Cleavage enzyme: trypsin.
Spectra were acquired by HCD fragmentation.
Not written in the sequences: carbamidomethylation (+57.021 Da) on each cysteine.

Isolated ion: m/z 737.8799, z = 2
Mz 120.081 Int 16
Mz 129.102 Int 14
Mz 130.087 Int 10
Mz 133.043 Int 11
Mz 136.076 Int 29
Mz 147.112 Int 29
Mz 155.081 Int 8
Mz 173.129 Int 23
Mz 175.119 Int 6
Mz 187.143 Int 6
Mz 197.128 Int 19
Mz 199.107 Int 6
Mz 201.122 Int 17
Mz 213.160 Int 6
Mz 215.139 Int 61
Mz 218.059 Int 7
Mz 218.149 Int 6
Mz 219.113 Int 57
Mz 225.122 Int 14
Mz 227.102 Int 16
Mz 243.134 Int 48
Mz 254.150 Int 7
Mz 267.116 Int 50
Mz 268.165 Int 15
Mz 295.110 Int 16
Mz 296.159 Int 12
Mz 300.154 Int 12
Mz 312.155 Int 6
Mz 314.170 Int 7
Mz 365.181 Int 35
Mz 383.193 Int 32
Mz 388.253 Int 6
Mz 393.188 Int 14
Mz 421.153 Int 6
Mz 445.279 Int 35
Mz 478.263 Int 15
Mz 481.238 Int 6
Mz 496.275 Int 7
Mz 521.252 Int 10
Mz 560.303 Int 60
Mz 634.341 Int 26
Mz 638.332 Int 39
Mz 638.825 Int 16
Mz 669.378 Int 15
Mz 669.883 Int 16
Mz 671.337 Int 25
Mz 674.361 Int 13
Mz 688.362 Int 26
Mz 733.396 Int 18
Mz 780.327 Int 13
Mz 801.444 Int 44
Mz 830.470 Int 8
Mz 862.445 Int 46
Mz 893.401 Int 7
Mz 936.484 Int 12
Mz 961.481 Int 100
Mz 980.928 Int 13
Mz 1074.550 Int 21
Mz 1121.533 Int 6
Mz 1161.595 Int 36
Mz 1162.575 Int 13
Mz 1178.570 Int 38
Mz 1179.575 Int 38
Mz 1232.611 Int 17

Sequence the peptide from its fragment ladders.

With m/z 737.8799 and charge 2+, the precursor has a neutral mass of 1473.745 Da.

The y ions, taken from the C-terminus, build up from water plus a proton (19.018):
y1 147.112: +128.094 = K
y? 388.253: +241.141 = tentatively L/I + Q, order unknown
y? 445.279: +57.026 = G
y? 560.303: +115.024 = D
y? 688.362: +128.059 = Q
y? 801.444: +113.082 = L/I
y? 961.481: +160.037 = C(+57.02)
y? 1074.550: +113.069 = L/I
y? 1161.595: +87.045 = S
End of the y ladder to MH+: 313.16 = residues left unassigned

The b series goes from the N-terminus, and its starting value is a proton (1.007):
b2 243.134: +242.127 = tentatively E + L/I, or K + N, order unknown
b3 314.170: +71.036 = A

The steps fix (242.127 Da)ASLCLQDG(241.141 Da)K, where a mass stands for residues that they leave open. Each L may be isoleucine.

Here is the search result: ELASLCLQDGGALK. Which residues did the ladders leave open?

242.127: EL, 242.127 by calculation
241.141: GAL, 241.143 by calculation
Its calculated mass is 1473.750 Da, and the precursor gives 1473.745.

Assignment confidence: 0.98
Labelled peaks:
129.102 → y1-H2O
130.087 → y1-NH3
133.043 → immonium C(cam)
147.112 → y1
173.129 → int SL-CO
201.122 → int SL
215.139 → a2
225.122 → b2-H2O
243.134 → b2
296.159 → b3-H2O
314.170 → b3
383.193 → b4-H2O
388.253 → y4
445.279 → y5
481.238 → y9++
496.275 → b5-H2O
560.303 → y6
671.337 → y7-NH3
688.362 → y7
801.444 → y8
961.481 → y9
1074.550 → y10
1161.595 → y11
1232.611 → y12